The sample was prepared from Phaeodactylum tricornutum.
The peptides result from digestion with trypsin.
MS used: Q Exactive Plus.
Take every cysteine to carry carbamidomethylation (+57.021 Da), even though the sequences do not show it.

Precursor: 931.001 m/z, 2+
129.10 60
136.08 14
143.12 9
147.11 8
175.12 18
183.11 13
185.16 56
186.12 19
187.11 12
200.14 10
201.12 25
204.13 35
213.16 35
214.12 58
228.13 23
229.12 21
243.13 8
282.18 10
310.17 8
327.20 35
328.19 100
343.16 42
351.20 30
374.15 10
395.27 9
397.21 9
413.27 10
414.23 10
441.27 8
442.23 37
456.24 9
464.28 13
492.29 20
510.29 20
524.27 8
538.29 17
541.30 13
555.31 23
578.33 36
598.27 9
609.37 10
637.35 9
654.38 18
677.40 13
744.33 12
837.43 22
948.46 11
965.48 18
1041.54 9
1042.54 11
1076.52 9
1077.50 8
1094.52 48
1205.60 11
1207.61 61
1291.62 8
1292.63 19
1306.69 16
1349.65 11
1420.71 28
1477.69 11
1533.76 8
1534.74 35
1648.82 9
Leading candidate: unassigned
Observed mass: 1859.987 Da